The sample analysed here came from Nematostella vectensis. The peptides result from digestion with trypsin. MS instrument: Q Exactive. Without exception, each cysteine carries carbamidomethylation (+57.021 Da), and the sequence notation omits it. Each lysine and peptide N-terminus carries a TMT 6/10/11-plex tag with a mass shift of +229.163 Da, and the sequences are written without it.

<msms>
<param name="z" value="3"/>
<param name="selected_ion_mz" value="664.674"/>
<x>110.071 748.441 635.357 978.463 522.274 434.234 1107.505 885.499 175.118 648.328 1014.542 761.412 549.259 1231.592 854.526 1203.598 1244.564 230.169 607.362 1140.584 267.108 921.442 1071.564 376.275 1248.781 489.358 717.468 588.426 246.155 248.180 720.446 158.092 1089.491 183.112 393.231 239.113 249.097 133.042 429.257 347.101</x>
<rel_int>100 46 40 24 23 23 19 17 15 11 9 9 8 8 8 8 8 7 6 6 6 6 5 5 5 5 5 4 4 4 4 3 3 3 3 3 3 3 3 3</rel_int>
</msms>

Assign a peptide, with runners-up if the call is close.
YEIIHEGCLVDSTAR
Confidence: 99%

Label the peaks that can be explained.
* 175.12 = y1
* 246.16 = y2
* 434.23 = y4
* 549.26 = y5
* 648.33 = y6
* 761.41 = y7
* 921.44 = y8
* 978.46 = y9
* 1107.51 = y10
* 1244.56 = y11
* 393.23 = b1
* 522.27 = b2
* 635.36 = b3
* 748.44 = b4
* 885.50 = b5
* 1014.54 = b6
* 1071.56 = b7
* 1231.59 = b8
* 158.09 = y1-NH3
* 1089.49 = y10-H2O
* 607.36 = a3
* 720.45 = a4
* 1203.60 = a8
* 239.11 = internal HE-CO
* 249.10 = internal HE-H2O
* 267.11 = internal HE
* 347.10 = internal EGC
* 110.07 = immonium H
* 133.04 = immonium C(cam)
* 230.17 = tag ion

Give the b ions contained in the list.
b1, b2, b3, b4, b5, b6, b7 and b8.

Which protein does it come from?
ZP domain-containing protein (NEMVEDRAFT_v1g245220, A7SGZ7), residues 345 to 359.